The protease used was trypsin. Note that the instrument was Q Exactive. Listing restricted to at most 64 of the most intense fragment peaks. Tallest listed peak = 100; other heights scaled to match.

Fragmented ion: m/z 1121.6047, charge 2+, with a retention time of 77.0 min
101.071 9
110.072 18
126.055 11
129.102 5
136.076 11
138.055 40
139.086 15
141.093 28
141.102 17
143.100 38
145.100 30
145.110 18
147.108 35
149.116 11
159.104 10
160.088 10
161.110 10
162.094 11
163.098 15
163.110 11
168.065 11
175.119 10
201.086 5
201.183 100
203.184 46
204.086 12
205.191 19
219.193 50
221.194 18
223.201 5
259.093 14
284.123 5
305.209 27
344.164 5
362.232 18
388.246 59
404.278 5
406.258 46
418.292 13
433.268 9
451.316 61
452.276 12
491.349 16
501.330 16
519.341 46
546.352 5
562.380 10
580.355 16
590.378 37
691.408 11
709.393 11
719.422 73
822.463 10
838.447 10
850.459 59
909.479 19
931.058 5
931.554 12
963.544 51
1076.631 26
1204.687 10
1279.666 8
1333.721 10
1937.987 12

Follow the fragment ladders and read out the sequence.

The precursor ion (m/z 1121.6047, charge 2+) has a neutral mass of 2241.195 Da.

y-ion ladder, read starting at the C-terminus, from H2O plus a proton (19.018):
y1 451.316: +432.298 = K(+304.21)
y2 580.355: +129.039 = E
y3 709.393: +129.038 = E
y4 838.447: +129.054 = E
y5 909.479: +71.032 = A
y? 1279.666: +370.187 = an unassigned stretch
The whole peptide (MH+) lies 962.54 above the last y ion, matching an unassigned stretch

Start at 1.007 (a proton) and follow the b series from the N-terminus:
b1 406.258: +405.251 = T with the terminal +304.21
b2 519.341: +113.083 = L/I
b3 590.378: +71.037 = A
b4 719.422: +129.044 = E
b5 850.459: +131.037 = M
b6 963.544: +113.085 = L/I
b7 1076.631: +113.087 = L/I
b8 1204.687: +128.056 = Q
b9 1333.721: +129.034 = E

We match the spectrum to [iTRAQ8plex]-TLAEMLLQEAEEEK[iTRAQ8plex], calculated mass 2241.202 Da. The steps do not tell L from I, so the letters chosen there are not shown by the ladders.

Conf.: almost certain
Peak assignments: 101.071: imm Q | 305.209: intact tag | 406.258: b1 | 451.316: y1 | 491.349: a2 | 501.330: b2-H2O | 519.341: b2 | 562.380: a3 | 580.355: y2 | 590.378: b3 | 709.393: y3 | 719.422: b4 | 822.463: a5 | 838.447: y4 | 850.459: b5 | 909.479: y5 | 963.544: b6 | 1076.631: b7 | 1204.687: b8 | 1279.666: y8 | 1333.721: b9